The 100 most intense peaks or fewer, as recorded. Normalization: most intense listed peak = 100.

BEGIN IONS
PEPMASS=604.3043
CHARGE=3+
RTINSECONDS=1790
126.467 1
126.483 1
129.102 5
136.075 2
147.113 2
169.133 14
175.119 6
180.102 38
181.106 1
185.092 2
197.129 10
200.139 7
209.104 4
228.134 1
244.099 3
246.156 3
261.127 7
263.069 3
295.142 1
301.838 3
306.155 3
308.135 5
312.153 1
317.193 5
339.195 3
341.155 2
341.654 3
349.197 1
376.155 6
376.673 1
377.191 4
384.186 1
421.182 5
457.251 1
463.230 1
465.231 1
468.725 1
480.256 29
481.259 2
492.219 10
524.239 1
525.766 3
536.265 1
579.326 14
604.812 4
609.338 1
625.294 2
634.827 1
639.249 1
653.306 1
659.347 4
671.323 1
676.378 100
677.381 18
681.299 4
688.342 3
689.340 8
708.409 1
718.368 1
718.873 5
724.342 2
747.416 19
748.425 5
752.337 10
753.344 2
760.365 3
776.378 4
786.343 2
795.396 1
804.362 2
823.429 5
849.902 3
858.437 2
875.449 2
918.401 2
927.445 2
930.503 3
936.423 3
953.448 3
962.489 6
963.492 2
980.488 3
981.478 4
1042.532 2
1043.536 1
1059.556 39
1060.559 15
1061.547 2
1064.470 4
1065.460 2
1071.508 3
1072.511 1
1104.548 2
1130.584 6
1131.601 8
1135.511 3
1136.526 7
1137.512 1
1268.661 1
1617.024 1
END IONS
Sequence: LM[Oxidation]DPAHAPSQAPVYAAR (prob. 0.99)
Modifications: oxidation on M2; Calculated monoisotopic mass: 1809.8832 Da; Precursor mass error: +4.3 ppm; Taxon: Sordaria macrospora; Precursor neutral mass: 1809.891 Da
What each peak is: 676.378 (y6), 1059.556 (y10), 480.256 (y4), 747.416 (y7), 677.381 (y6 13C), 1060.559 (y10 13C), 579.326 (y5), 197.129 (b2-64), 752.337 (b7), 261.127 (b2), 376.155 (b3), 962.489 (y9), 1130.584 (y11), 175.119 (y1), 317.193 (y3), 421.182 (internal-DPAH), 748.425 (y7 13C), 209.104 (internal-AH), 377.191 (internal-PAHA), 1064.470 (b10), 659.347 (y6-17), 681.299 (b6), 306.155 (internal-PAH), 688.342 (b7-64), 263.069 (internal-M[Oxidation]D), 1135.511 (b11), 936.423 (b9), 246.156 (y2), 753.344 (b7 13C), 963.492 (y9 13C), 136.075 (Imm-Y), 918.401 (b9-18), 1042.532 (y10-17), 724.342 (a7), 185.092 (internal-PS), 858.437 (y8-17), 481.259 (y4 13C), 341.155 (b6^2), 312.153 (b3-64), 181.106 (internal-AH-28), 376.673 (b7^2), 384.186 (internal-APSQ), 463.230 (y4-17), 653.306 (a6), 1043.536 (y10-17 13C), 718.368 (y14^2), 524.239 (b10-17^2)

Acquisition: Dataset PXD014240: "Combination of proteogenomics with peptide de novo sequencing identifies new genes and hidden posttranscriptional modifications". In terms of species, the sample is from Sordaria macrospora. Experimental condition: strain: R19027 (wild type); genotype: wild type; genome: PRJNA391581; material: mycelium; time: 7 days; medium: BMM liquid medium; method: trypsin digestion, pH 8. Proteolysis: trypsin.